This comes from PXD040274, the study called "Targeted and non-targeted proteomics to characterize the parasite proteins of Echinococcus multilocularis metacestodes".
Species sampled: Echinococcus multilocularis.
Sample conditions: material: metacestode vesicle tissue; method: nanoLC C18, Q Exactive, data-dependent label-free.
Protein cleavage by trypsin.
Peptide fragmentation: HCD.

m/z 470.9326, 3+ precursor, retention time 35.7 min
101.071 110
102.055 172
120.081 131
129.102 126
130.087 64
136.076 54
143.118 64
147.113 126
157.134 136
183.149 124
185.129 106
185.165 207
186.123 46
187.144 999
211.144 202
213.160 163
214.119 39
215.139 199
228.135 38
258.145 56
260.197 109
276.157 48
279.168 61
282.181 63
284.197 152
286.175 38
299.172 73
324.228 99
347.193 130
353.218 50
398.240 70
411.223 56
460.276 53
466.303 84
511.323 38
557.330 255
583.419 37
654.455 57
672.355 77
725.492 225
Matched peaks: 147.113 is y1 +K | 276.157 is y2 +E | 347.193 is y3 +A | 460.276 is y4 +L | 557.330 is y5 +P | 279.168 is y5(2+) | 672.355 is y6 +D | 213.160 is b2 +VI | 284.197 is b3 +A | 511.323 is b5 +IN | 129.102 is y1-H2O | 130.087 is y1-NH3 | 258.145 is y2-H2O | 185.165 is a2 | 282.181 is internal-PLA | 299.172 is internal-AIN | 398.240 is internal-AINV | 411.223 is internal-PLAE | 102.055 is immonium E
Call: VIAINVEDPLAEK (0.99)
Modifications: none | Calculated mass: 1409.7766 Da | Precursor mass error: -0.4 ppm | Bond coverage: 9 of 12 | Protein's organism: Echinococcus multilocularis | Observed mass: 1409.776 Da | Residues whose order the peaks leave open: V1-I2, I4-N5, V6-E7